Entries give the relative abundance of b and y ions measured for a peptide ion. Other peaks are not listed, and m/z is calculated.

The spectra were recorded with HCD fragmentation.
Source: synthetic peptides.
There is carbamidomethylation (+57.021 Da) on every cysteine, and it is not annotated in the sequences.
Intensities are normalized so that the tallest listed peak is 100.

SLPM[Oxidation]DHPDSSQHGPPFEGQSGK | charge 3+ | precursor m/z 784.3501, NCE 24
1. 201.12   30% [b2]
2. 473.74   27% [y9++]
3. 570.78   14% [y11++]
4. 674.78   15% [b12++]
5. 703.29   41% [b13++]
6. 721.84   27% [y14++]
7. 827.88   31% [y16++]
8. 896.41   20% [y17++]
9. 909.38   16% [b8]
10. 938.40   21% [b17++]
11. 946.46   42% [y9]
12. 953.92   21% [y18++]
13. 1003.48   36% [y10]
14. 1075.96   100% [y20++]

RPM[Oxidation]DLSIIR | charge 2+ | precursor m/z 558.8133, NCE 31
1. 175.12   100% [y1]
2. 254.16   2% [b2]
3. 288.20   3% [y2]
4. 401.29   2% [y3]
5. 480.76   13% [y8++]
6. 488.32   6% [y4]
7. 516.22   43% [b4]
8. 601.40   93% [y5]
9. 716.34   17% [b6]
10. 829.42   44% [b7]
11. 942.51   36% [b8]
12. 960.52   18% [y8]

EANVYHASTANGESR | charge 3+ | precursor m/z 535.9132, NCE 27
1. 175.12   3% [y1]
2. 201.09   10% [b2]
3. 262.15   27% [y2]
4. 281.63   11% [y5++]
5. 315.13   5% [b3]
6. 317.15   2% [y6++]
7. 367.68   1% [y7++]
8. 391.19   7% [y3]
9. 393.18   2% [b7++]
10. 414.20   2% [b4]
11. 446.71   3% [y9++]
12. 448.22   58% [y4]
13. 487.22   1% [b9++]
14. 515.24   33% [y10++]
15. 562.26   100% [y5]
16. 579.76   2% [b11++]
17. 596.77   75% [y11++]
18. 633.30   32% [y6]
19. 646.30   20% [y12++]
20. 703.33   60% [y13++]
21. 714.32   1% [b6]
22. 734.34   14% [y7]
23. 738.84   13% [y14++]
24. 785.36   3% [b7]
25. 821.37   19% [y8]
26. 872.39   1% [b8]
27. 892.41   33% [y9]
28. 973.44   1% [b9]
29. 1029.47   7% [y10]
30. 1044.47   2% [b10]
31. 1192.53   2% [y11]

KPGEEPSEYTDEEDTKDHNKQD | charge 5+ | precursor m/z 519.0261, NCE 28
1. 134.04   15% [y1]
2. 226.15   13% [b2]
3. 262.10   5% [y2]
4. 319.66   6% [b6++]
5. 329.16   11% [y8+++]
6. 363.18   11% [b7++]
7. 367.50   7% [y9+++]
8. 412.22   15% [b4]
9. 427.70   6% [b8++]
10. 442.71   4% [y7++]
11. 453.53   5% [y11+++]
12. 491.87   24% [y12+++]
13. 493.24   31% [y8++]
14. 504.24   21% [y4]
15. 525.56   76% [y13+++]
16. 541.26   100% [b5]
17. 550.75   33% [y9++]
18. 579.91   76% [y14+++]
19. 615.27   32% [y10++]
20. 617.27   55% [b11++]
21. 641.30   6% [y5]
22. 651.94   7% [y16+++]
23. 679.79   36% [y11++]
24. 684.29   23% [y17+++]
25. 725.35   21% [b7]
26. 737.31   58% [y12++]
27. 787.83   48% [y13++]
28. 854.39   16% [b8]
29. 869.36   20% [y14++]

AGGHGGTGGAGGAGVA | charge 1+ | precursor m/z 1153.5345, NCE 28
1. 323.15   18% [b4]
2. 538.24   30% [b7]
3. 595.26   25% [b8]
4. 652.28   25% [b9]
5. 723.32   58% [b10]
6. 780.34   31% [b11]
7. 831.40   23% [y12]
8. 837.36   32% [b12]
9. 908.40   58% [b13]
10. 965.42   39% [b14]
11. 968.45   27% [y13]
12. 1064.49   100% [b15]

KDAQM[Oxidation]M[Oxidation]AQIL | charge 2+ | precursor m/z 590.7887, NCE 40
1. 132.10   27% [y1]
2. 244.13   8% [b2]
3. 245.19   23% [y2]
4. 295.63   100% [b5++]
5. 315.17   9% [b3]
6. 369.15   53% [b6++]
7. 404.67   3% [b7++]
8. 443.22   27% [b4]
9. 590.26   54% [b5]
10. 737.30   29% [b6]
11. 808.33   25% [b7]
12. 936.39   16% [b8]

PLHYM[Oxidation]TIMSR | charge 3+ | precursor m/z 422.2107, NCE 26
1. 175.12   13% [y1]
2. 211.14   4% [b2]
3. 256.14   15% [b4++]
4. 262.15   28% [y2]
5. 329.65   15% [b5++]
6. 348.20   43% [b3]
7. 380.18   14% [b6++]
8. 393.19   100% [y3]
9. 506.28   30% [y4]
10. 511.27   46% [b4]
11. 527.74   12% [y8++]
12. 584.29   24% [y9++]
13. 607.32   32% [y5]
14. 754.36   9% [y6]
15. 759.35   18% [b6]
16. 917.42   5% [y7]

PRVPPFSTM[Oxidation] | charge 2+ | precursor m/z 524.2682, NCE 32
1. 166.05   100% [y1]
2. 225.64   5% [b4++]
3. 254.16   29% [b2]
4. 267.10   45% [y2]
5. 274.17   9% [b5++]
6. 347.71   4% [b6++]
7. 353.23   23% [b3]
8. 354.13   10% [y3]
9. 391.22   2% [b7++]
10. 450.28   8% [b4]
11. 501.20   1% [y4]
12. 547.34   2% [b5]
13. 598.25   9% [y5]
14. 694.40   59% [b6]
15. 695.31   11% [y6]
16. 781.44   29% [b7]
17. 794.38   3% [y7]
18. 882.48   15% [b8]
19. 950.48   1% [y8]

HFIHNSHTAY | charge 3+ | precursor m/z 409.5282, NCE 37
1. 182.08   87% [y1]
2. 253.12   16% [y2]
3. 268.14   24% [b4++]
4. 285.13   100% [b2]
5. 325.16   20% [b5++]
6. 368.68   17% [b6++]
7. 398.22   59% [b3]
8. 437.21   11% [b7++]
9. 535.28   20% [b4]
10. 649.32   21% [b5]
11. 736.35   30% [b6]

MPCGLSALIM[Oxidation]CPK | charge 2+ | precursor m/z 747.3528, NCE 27
1. 147.11   2% [y1]
2. 229.10   7% [b2]
3. 244.17   11% [y2]
4. 389.13   16% [b3]
5. 404.20   10% [y3]
6. 446.15   8% [b4]
7. 551.23   13% [y4]
8. 559.24   17% [b5]
9. 633.31   9% [y11++]
10. 646.27   5% [b6]
11. 664.32   16% [y5]
12. 681.83   100% [y12++]
13. 717.31   4% [b7]
14. 777.40   18% [y6]
15. 830.39   7% [b8]
16. 848.44   21% [y7]
17. 935.47   46% [y8]
18. 943.47   4% [b9]
19. 1048.55   8% [y9]
20. 1090.51   1% [b10]
21. 1105.57   28% [y10]
22. 1250.54   2% [b11]
23. 1265.61   23% [y11]
24. 1362.66   5% [y12]

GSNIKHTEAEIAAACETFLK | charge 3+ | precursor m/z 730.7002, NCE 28
1. 147.11   18% [y1]
2. 259.10   4% [b3]
3. 260.20   15% [y2]
4. 372.19   9% [b4]
5. 407.27   9% [y3]
6. 434.22   14% [b8++]
7. 434.72   9% [y7++]
8. 469.74   15% [b9++]
9. 470.23   13% [y8++]
10. 505.75   7% [y9++]
11. 508.31   8% [y4]
12. 534.26   100% [b10++]
13. 590.80   59% [b11++]
14. 626.32   50% [b12++]
15. 626.82   30% [y11++]
16. 637.36   19% [y5]
17. 661.84   25% [b13++]
18. 662.33   14% [y12++]
19. 697.36   10% [b14++]
20. 738.39   3% [b7]
21. 797.39   44% [y6]
22. 867.43   5% [b8]
23. 868.42   60% [y7]
24. 892.42   4% [b17++]
25. 938.47   8% [b9]
26. 939.46   83% [y8]
27. 1010.50   84% [y9]
28. 1067.51   28% [b10]
29. 1123.58   19% [y10]
30. 1251.63   3% [b12]
31. 1252.62   7% [y11]
32. 1323.66   4% [y12]

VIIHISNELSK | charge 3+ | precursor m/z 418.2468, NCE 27
1. 147.11   5% [y1]
2. 174.12   1% [y3++]
3. 213.16   9% [b2]
4. 232.15   1% [b4++]
5. 234.14   11% [y2]
6. 288.70   1% [b5++]
7. 295.66   1% [y5++]
8. 326.24   1% [b3]
9. 332.21   1% [b6++]
10. 339.18   1% [y6++]
11. 347.23   6% [y3]
12. 389.23   1% [b7++]
13. 395.72   1% [y7++]
14. 453.76   1% [b8++]
15. 463.30   4% [b4]
16. 464.25   100% [y8++]
17. 476.27   2% [y4]
18. 520.79   57% [y9++]
19. 553.81   1% [b10++]
20. 576.39   1% [b5]
21. 577.33   36% [y10++]
22. 590.31   4% [y5]
23. 663.42   1% [b6]
24. 677.35   23% [y6]
25. 777.46   1% [b7]
26. 790.43   32% [y7]
27. 906.50   1% [b8]
28. 927.49   8% [y8]
29. 1040.57   1% [y9]